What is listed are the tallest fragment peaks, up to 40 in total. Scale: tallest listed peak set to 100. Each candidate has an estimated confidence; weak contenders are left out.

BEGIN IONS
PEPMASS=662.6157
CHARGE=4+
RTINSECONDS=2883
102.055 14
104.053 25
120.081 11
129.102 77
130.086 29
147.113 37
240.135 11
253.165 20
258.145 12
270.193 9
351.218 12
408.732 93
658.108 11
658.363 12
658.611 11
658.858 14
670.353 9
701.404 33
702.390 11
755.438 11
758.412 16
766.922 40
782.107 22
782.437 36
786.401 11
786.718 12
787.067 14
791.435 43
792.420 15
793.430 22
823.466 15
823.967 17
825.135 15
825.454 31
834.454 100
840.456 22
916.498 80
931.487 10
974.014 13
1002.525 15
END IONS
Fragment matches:
y(1)+ +K 147.113
y(6)++ 351.218
y(7)++ +D 408.732
y(8)+ +D 931.487
y(9)+ +A 1002.525
y(21)+++ 793.430
b(2)+ +IR 270.193
b(12)++ 701.404
b(13)++ +M 766.922
b(14)++ +L 823.466
b(16)++ +AD 916.498
b(17)++ +D 974.014
b(20)+++ +RLG 758.412
b(21)+++ +V 791.435
b(22)+++ +E 834.454
y(1)-H2O+ 129.102
y(1)-NH3+ 130.086
y(2)-H2O+ 258.145
b(2)-NH3+ 253.165
b(4)-NH3++ 240.135
prec-H2O++++ 658.108
prec-NH3++++ 658.363
immonium E 102.055
immonium M 104.053
immonium F 120.081
prec-NH3++++ isotope 658.611
prec-NH3++++ 2nd isotope 658.858
b(14)++ isotope 823.967
Sequence: IRPEFYAARLLAMLADDRLGVEK
Conf.: fairly confident
PTMs: none
Backbone bonds with an ion: 10 of 22
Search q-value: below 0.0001
Species: Akkermansia muciniphila
Neutral mass: 2646.434 Da
Order taken from the database: I1-R2, P3-A12, R18-G20

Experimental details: Sample: Akkermansia muciniphila ATCC BAA-835. Sample details: strain: MucT (ATCC BAA-835); material: cells; medium: basal medium; treatment: vehicle control; time: 21 h. Peptides were produced with trypsin as the protease. How were the spectra acquired? On Orbitrap Exploris 480, using HCD.